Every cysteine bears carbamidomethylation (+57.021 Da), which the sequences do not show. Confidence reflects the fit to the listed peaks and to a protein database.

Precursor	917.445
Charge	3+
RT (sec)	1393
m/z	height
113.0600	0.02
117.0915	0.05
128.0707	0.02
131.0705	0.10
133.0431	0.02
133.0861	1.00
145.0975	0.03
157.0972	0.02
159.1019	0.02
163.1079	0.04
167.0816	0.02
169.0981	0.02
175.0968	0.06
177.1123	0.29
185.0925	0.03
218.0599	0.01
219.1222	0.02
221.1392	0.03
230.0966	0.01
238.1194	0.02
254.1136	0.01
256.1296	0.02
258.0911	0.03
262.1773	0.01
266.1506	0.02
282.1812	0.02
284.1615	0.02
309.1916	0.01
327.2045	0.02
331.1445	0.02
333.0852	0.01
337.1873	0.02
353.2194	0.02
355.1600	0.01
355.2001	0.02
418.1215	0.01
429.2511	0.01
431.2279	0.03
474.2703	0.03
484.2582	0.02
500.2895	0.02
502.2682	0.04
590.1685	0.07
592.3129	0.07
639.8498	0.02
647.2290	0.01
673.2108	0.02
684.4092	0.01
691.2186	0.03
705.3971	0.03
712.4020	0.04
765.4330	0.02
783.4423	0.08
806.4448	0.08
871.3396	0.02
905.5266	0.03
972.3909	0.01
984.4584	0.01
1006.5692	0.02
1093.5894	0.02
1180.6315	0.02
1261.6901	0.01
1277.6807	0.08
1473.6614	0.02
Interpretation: unknown
Precursor neutral mass: 2749.313 Da

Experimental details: Species listed for the study: Homo sapiens and Mus musculus. The study asks what sacsin, the protein lost in the neurodegenerative ataxia ARSACS, does in neurons. Endogenous sacsin was immunoprecipitated from SH-SY5Y cells differentiated into neurons, with SACS knockout cells as the negative control, to find its interactors. Label-free proteomics compared cerebella of 5-month-old Sacs knockout and wild-type mice (3 each, each injected twice). The sample: strain: SH-SY5Y; material: SH-SY5Y cells differentiated into neurons; genotype: SACS knockout; treatment: anti-sacsin immunoprecipitation; extract: sacsin immunoprecipitation eluate; method: Q Exactive HF. Cleaved with trypsin. These are HCD spectra.